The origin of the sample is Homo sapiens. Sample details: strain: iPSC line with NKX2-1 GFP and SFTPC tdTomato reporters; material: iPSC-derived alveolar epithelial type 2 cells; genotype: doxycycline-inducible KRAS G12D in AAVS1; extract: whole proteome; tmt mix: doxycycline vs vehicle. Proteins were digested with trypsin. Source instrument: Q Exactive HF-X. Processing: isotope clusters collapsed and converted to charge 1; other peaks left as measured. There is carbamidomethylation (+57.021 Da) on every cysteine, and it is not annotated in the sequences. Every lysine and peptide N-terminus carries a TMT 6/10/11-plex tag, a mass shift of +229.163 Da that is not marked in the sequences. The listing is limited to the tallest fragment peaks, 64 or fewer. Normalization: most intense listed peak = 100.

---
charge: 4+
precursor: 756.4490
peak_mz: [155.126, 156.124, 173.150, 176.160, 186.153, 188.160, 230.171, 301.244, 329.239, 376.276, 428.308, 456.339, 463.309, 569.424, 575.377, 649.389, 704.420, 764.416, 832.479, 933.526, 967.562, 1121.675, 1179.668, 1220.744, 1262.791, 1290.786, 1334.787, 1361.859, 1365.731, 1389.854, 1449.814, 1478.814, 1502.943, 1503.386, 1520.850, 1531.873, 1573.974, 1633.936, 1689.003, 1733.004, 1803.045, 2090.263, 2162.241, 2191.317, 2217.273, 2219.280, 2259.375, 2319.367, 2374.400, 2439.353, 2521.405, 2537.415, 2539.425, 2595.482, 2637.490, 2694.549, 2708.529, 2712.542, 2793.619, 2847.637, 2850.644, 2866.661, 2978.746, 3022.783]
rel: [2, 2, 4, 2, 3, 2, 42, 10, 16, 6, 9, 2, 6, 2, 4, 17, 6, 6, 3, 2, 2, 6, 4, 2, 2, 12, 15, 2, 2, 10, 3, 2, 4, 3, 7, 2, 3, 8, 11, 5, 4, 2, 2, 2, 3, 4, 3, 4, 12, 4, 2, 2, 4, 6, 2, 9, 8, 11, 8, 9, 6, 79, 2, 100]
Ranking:
1. VVFEQTKVIADNVKDWSK 0.99
Modifications: only the fixed ones
Chemical formula: C128[13C]16H232N28[15N]4O37
Calculated monoisotopic mass: 3021.7674 Da
Bonds covered: 17 of 17
Protein match: Triosephosphate isomerase (TPI1, P60174)
Taxon: Homo sapiens
Measured neutral mass: 3021.767 Da
Order taken from the database: none
Fragment matches:
230.171 → whole tag
301.244 → a1
329.239 → b1
376.276 → y1
428.308 → b2
463.309 → y2
575.377 → b3
649.389 → y3
704.420 → b4
764.416 → y4
832.479 → b5
933.526 → b6
1121.675 → y5
1220.744 → y6
1262.791 → a7
1290.786 → b7
1334.787 → y7
1361.859 → a8
1389.854 → b8
1449.814 → y8
1502.943 → b9
1520.850 → y9
1573.974 → b10
1633.936 → y10
1689.003 → b11
1733.004 → y11
1803.045 → b12
2090.263 → y12
2191.317 → y13
2259.375 → b14
2319.367 → y14
2374.400 → b15
2595.482 → y16
2694.549 → y17
3022.783 → prec